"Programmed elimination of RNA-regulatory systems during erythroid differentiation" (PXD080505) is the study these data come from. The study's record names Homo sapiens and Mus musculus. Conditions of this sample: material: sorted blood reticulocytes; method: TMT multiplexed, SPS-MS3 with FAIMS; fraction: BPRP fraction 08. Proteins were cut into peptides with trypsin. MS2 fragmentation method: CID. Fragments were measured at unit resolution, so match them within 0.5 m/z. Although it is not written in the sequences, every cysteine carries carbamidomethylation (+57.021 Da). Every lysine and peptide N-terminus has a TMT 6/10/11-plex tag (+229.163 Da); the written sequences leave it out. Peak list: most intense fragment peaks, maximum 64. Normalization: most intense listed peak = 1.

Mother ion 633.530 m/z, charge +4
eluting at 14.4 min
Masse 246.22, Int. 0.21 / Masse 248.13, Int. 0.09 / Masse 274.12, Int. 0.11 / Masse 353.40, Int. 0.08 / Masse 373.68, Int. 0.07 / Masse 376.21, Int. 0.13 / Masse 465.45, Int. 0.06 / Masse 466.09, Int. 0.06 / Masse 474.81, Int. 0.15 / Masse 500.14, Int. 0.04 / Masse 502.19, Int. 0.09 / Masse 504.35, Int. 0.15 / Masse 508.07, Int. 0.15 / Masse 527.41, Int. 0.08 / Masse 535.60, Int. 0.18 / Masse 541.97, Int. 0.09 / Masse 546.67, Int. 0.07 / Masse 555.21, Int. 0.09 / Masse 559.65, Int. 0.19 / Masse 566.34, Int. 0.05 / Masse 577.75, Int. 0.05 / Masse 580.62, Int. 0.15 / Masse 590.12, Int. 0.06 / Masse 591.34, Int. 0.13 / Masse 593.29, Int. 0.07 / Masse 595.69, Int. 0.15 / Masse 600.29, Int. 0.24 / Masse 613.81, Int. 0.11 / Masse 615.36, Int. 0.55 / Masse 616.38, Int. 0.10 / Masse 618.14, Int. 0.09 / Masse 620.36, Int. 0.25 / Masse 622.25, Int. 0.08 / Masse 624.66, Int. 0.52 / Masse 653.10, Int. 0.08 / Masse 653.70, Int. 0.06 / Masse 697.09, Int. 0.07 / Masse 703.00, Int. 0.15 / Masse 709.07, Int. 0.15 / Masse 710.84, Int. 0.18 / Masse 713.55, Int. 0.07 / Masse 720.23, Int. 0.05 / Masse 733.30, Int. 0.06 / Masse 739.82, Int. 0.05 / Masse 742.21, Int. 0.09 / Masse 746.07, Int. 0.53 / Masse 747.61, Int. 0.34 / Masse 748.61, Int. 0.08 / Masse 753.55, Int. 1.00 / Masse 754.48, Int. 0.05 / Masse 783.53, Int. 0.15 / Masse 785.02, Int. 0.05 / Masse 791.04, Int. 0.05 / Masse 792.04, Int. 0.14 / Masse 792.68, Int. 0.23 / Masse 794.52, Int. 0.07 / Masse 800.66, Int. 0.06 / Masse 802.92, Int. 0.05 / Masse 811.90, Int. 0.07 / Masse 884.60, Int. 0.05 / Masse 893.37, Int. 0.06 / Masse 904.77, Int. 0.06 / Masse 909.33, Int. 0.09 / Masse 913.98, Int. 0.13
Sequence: CLTTNEYDGHTTYPSHQYD
Chance of being right: 90%
PTMs: only the fixed ones; Molecular formula: C106[13C]4H156N27[15N]O39S; Theoretical neutral mass: 2530.0910 Da; Matched intensity: 21%; Cleavages seen: 5 of 18; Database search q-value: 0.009; Source protein: Flavin reductase (NADPH) (Blvrb, Q923D2); Measured neutral mass: 2530.091 Da; Order not shown by the fragments: C1-T4, N5-E6, Y7-G9, H10-T12, P14-D19
Peak labels:
m/z 373.68: y6++
m/z 624.66: y10++
m/z 710.84: y12++ or b10++
m/z 746.07: y6+ or b17+++
m/z 792.68: y13++
m/z 811.90: b12++
m/z 893.37: b13++
m/z 909.33: y7+
m/z 913.98: y15++